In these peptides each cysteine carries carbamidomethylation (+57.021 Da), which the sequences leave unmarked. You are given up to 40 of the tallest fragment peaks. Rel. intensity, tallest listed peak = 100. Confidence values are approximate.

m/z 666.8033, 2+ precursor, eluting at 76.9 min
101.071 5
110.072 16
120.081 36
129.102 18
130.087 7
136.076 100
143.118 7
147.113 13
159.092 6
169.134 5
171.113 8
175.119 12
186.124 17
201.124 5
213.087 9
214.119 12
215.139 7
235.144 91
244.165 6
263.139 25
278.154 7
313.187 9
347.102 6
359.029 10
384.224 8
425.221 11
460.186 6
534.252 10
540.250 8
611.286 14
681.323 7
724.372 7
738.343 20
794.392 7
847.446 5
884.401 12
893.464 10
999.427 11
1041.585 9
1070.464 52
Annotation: 120.081 F immonium | 129.102 y1-H2O | 130.087 y1-NH3 | 136.076 Y immonium | 143.118 internal-VA-CO | 147.113 y1 | 171.113 internal-VA | 235.144 a2 | 263.139 b2 | 278.154 y2 | 347.102 internal-ADC | 425.221 y3 | 460.186 internal-ADCL | 540.250 y4 | 611.286 y5 | 724.372 y6 | 884.401 y7 | 999.427 y8 | 1070.464 y9
Candidate peptides:
1) YVADCLADFMK | confident
Formula: C59H89N13O18S2; Calculated monoisotopic mass: 1331.5890 Da; Intensity explained: 69%; Bonds covered: 9 of 10; Protein match: Hexokinase HKDC1 (HKDC1, Q2TB90); Species: Homo sapiens; Precursor neutral mass: 1331.592 Da

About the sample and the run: Species of origin: Homo sapiens. Sample details: material: kidney tissue; method: LC-MS/MS, Q Exactive HF. Which fragmentation method? HCD.